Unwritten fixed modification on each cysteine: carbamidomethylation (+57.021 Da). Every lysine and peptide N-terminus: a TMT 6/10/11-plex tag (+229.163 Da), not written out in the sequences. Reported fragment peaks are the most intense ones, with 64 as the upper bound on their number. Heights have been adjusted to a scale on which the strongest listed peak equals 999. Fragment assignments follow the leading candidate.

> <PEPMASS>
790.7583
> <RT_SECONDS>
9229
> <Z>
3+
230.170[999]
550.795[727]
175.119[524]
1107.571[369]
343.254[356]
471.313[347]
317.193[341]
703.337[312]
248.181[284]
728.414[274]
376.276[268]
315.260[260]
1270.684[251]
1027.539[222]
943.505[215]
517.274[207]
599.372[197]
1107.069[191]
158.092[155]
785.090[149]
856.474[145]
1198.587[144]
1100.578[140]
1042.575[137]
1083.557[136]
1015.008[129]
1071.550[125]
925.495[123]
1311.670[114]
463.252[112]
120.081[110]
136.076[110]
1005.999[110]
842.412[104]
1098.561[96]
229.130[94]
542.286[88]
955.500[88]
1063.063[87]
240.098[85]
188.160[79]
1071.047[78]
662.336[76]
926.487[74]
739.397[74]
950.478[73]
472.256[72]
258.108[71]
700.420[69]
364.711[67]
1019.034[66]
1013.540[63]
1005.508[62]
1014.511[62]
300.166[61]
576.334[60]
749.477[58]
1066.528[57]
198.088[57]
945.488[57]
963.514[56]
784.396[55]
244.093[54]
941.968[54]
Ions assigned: 230.170 (tag ion) | 550.795 (y10++) | 175.119 (y1) | 343.254 (b1) | 471.313 (b2) | 317.193 (y3) | 703.337 (y7) | 728.414 (b4) | 315.260 (a1) | 1270.684 (b9) | 1027.539 (b16++) | 943.505 (b6) | 517.274 (y5) | 599.372 (b3) | 158.092 (y1-NH3) | 785.090 (prec-NH3+++) | 856.474 (b5) | 1198.587 (y11-NH3) | 1100.578 (y10) | 1042.575 (b7) | 1083.557 (y10-NH3) | 1015.008 (y18++ isotope) | 925.495 (b6-H2O) | 1311.670 (y12-NH3) | 1005.999 (y18-NH3++) | 842.412 (y8-NH3) | 229.130 (y2-NH3) | 542.286 (y10-NH3++) | 955.500 (y9-NH3) | 1063.063 (b17++) | 240.098 (internal QE-H2O) | 926.487 (b6-NH3) | 950.478 (y17++) | 258.108 (internal QE) | 700.420 (a4) | 1019.034 (b16-NH3++) | 1005.508 (y18-H2O++) | 1014.511 (y18++) | 300.166 (y3-NH3) | 244.093 (internal DQ) | 941.968 (y17-NH3++)
Suggested sequence: LQQEQSVLDQLRGEAEAAR
Estimated confidence: firm
Alternatives: nothing close
Elemental formula: C96[13C]4H169N30[15N]O35 | Theoretical neutral mass: 2369.2502 Da | Precursor error: +1.2 ppm | Explained intensity: 75% | Bonds covered: 13 of 18 | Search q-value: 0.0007 | Protein: Plectin (PLEC, Q15149) | Position in protein: 2206-2224

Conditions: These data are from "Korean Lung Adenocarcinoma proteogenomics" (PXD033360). The sample was prepared from Homo sapiens. Conditions of this sample: material: lung tissue; clinical group: never-smoker lung adenocarcinoma without EGFR or ALK alteration; extract: tryptic peptides, high-pH reversed-phase fraction, global proteome; fraction: 7. The proteins underwent trypsin digestion. Setup: Q Exactive, HCD.